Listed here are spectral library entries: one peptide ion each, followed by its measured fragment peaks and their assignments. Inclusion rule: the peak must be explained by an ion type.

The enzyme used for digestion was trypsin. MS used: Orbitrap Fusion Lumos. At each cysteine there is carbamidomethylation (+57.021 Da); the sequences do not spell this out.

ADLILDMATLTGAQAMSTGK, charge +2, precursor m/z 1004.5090
187.072 <138>[b2] 199.180 <121>[internal-LI-CO] 204.134 <134>[y2] 227.176 <116>[internal-LI] 272.163 <129>[a3]
300.155 <1000>[b3] 305.183 <153>[y3] 342.200 <246>[internal-DLI] 385.246 <208>[a4] 392.212 <318>[y4]
413.239 <343>[b4] 523.254 <501>[y5] 594.289 <348>[y6] 722.347 <174>[y7] 793.374 <128>[y8]
850.403 <412>[y9] 951.451 <436>[y10] 1064.533 <242>[y11] 1165.582 <395>[y12] 1236.620 <238>[y13]
1367.665 <136>[y14] 1482.688 <236>[y15] 1595.772 <127>[y16]
P(correct): 0.99

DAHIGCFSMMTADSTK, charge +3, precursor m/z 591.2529
147.113 <248>[y1] 159.077 <198>[a2] 187.072 <162>[b2] 324.131 <453>[b3] 335.193 <231>[y3]
437.216 <255>[b4] 450.220 <221>[y4] 494.237 <192>[b5] 521.257 <364>[y5] 622.306 <867>[y6]
654.269 <476>[b6] 735.338 <186>[y7-H2O] 753.346 <1000>[y7] 801.338 <236>[b7] 870.360 <680>[b8-H2O]
884.389 <388>[y8] 888.365 <267>[b8] 971.415 <174>[y9] 1001.400 <189>[b9-H2O]
P(correct): 0.99

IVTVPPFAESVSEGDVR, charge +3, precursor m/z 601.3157
175.119 <86>[y1] 185.165 <281>[a2] 213.160 <146>[b2] 274.187 <737>[y2] 296.197 <210>[b3-H2O]
314.207 <116>[b3] 342.182 <133>[internal-PPF] 395.266 <100>[b4-H2O] 413.219 <113>[internal-PPFA] 446.236 <198>[y4]
510.328 <66>[b5] 542.262 <246>[internal-PPFAE] 575.279 <173>[y5] 629.294 <135>[internal-PPFAES] 662.313 <1000>[y6]
754.448 <71>[b7] 761.379 <260>[y7] 848.410 <364>[y8] 977.453 <202>[y9] 1048.491 <212>[y10]
1195.551 <134>[y11] 1292.614 <214>[y12] 1371.657 <192>[y13-H2O]
P(correct): 0.99

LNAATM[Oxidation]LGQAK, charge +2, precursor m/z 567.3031
129.102 <254>[y1-H2O] 147.112 <213>[y1] 200.139 <189>[a2] 211.107 <302>[b2-NH3] 218.149 <141>[y2]
228.134 <1000>[b2] 282.144 <96>[b3-NH3] 299.171 <486>[b3] 403.229 <366>[y4] 516.312 <376>[y5]
599.349 <143>[y6-CH4SO] 663.349 <237>[y6] 700.395 <554>[y7-CH4SO] 764.393 <923>[y7] 771.435 <454>[y8-CH4SO]
835.433 <761>[y8] 842.468 <714>[y9-CH4SO] 888.452 <305>[y9-H2O] 906.465 <976>[y9] 956.513 <254>[y10-CH4SO]
1020.504 <266>[y10]
P(correct): 0.99